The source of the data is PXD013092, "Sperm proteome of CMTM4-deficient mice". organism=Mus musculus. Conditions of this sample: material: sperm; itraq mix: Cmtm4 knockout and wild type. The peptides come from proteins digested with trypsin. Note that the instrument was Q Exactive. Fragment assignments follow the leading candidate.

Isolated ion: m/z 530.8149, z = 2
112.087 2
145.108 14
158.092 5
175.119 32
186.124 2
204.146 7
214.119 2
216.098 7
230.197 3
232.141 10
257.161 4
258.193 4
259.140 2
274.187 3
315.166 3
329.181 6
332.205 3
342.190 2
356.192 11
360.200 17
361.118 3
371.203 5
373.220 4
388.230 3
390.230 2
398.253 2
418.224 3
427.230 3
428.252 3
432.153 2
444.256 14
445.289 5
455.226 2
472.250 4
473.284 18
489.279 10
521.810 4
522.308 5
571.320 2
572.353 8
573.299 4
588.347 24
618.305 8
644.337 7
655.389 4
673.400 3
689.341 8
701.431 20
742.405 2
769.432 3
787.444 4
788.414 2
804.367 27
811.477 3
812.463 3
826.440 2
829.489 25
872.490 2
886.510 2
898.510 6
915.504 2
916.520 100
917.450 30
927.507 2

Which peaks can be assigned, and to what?
175.119 y1; 274.187 y2; 388.230 y3; 489.279 y4; 588.347 y5; 701.431 y6; 829.489 y7; 232.141 b1; 360.200 b2; 473.284 b3; 572.353 b4; 673.400 b5; 787.444 b6; 886.510 b7; 158.092 y1-NH3; 257.161 y2-NH3; 371.203 y3-NH3; 472.250 y4-NH3; 571.320 y5-NH3; 811.477 y7-H2O; 812.463 y7-NH3; 342.190 b2-H2O; 655.389 b5-H2O; 769.432 b6-H2O; 204.146 a1; 332.205 a2; 445.289 a3; 521.810 parent-H2O^2; 186.124 internal NV-CO; 214.119 internal NV; 216.098 internal TN; 315.166 internal VTN; 428.252 internal IVTN; 112.087 R-NH3 immonium; 145.108 intact tag; 522.308 parent-H2O^2+i

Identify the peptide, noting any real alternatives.
1. [+144.1021]-SQIVTNVR (confidence 99%)